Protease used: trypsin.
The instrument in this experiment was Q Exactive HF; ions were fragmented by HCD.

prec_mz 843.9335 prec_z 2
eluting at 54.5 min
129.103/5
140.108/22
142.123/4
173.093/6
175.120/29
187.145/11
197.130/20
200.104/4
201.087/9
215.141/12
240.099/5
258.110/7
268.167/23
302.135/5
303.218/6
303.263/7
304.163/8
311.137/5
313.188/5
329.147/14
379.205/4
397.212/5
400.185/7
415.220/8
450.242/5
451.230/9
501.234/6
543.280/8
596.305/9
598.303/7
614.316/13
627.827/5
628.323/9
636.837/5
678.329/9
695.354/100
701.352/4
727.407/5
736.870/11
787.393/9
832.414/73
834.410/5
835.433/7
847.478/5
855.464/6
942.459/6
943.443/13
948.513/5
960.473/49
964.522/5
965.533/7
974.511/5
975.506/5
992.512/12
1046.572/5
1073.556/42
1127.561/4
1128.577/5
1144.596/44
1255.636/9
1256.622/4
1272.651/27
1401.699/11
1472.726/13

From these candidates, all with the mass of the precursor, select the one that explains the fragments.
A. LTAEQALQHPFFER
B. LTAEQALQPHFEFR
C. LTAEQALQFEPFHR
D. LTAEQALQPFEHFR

Answer A: LTAEQALQHPFFER.

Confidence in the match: very strong, 99%
Annotation: y5 (695.35); y6 (832.41); y7 (960.47); y9 (1144.60); y8 (1073.56); y1 (175.12); y10 (1272.65); b3-H2O (268.17); b2-H2O (197.13); AEQ internal (329.15); b6 (614.32); y12 (1472.73); y7-NH3 (943.44); b2 (215.14); b9 (992.51); y11 (1401.70); y12 2+ (736.87); a2 (187.15); b6-H2O (596.31); y13 2+ (787.39); AE internal (201.09); y10-NH3 2+ (628.32); y5-NH3 (678.33); y10-NH3 (1255.64); y3 (451.23); b4 (415.22); y2 (304.16); b5 (543.28); prec-NH3 2+ (835.43); EQ internal (258.11); AEQA internal (400.19); y4 (598.30); y7-H2O (942.46); b8 (855.46); TA internal (173.09); a9 (964.52); b7 (727.41); b4-H2O (397.21); y10 2+ (636.84); QAL internal (313.19); EQ-H2O internal (240.10); b9-H2O M+1 (975.51); b9-H2O (974.51); y10-H2O 2+ (627.83); TAE internal (302.14); AEQ-H2O internal (311.14); y9-NH3 (1127.56); y11 2+ (701.35); QA internal (200.10)